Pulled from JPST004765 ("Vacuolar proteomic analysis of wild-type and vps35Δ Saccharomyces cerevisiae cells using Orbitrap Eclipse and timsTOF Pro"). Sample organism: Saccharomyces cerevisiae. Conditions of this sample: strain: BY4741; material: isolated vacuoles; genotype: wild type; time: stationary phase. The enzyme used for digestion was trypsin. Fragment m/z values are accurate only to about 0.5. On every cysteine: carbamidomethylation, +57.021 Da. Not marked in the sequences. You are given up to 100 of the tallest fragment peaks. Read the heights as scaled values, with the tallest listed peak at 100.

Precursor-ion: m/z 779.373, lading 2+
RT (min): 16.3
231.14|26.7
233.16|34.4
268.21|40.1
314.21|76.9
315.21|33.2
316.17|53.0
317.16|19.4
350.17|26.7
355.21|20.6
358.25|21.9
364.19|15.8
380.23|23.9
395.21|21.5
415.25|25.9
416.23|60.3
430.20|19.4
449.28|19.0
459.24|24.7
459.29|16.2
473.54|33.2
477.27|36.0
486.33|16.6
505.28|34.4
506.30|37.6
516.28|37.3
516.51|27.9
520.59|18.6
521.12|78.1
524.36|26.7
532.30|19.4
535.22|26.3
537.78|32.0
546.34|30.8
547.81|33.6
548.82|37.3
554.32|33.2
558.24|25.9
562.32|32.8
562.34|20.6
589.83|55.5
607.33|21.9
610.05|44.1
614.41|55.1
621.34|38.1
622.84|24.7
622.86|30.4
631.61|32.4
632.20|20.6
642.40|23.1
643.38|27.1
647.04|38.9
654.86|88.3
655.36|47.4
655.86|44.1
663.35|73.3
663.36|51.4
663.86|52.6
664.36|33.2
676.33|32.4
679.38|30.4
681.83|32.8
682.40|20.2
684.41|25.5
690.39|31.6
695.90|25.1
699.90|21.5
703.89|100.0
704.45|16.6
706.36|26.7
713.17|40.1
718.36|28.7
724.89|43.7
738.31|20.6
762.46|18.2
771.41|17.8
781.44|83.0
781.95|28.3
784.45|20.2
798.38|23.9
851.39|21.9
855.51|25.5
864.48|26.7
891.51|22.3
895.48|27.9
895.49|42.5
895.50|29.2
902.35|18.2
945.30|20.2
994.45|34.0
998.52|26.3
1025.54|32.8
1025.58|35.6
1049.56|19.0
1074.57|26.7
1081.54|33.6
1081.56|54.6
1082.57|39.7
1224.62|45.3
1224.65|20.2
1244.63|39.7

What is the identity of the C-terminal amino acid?
Aspartate, symbol D.

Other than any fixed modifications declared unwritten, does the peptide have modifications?
No reportable modification.

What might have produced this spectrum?
EAIYGEPDHVITVD (confidence 0.99)

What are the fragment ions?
[(233.16, "y2"), (314.21, "b3"), (449.28, "a4"), (459.24, "b4-H2O"), (477.27, "b4"), (516.28, "b5-H2O"), (546.34, "y5"), (622.86, "y11²⁺"), (663.35, "b6"), (679.38, "y12²⁺"), (798.38, "y7"), (895.49, "y8"), (994.45, "b9-H2O"), (1081.56, "y10"), (1082.57, "y10+i"), (1224.62, "b11"), (1244.63, "y11")]

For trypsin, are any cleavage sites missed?
None present.

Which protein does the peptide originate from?
Iron transport multicopper oxidase FET3 (FET3, P38993), residues 329 to 342.

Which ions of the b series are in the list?
b3, b4, b6 and b11.

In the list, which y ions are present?
y2, y5, y7, y8, y10, y11 and y12.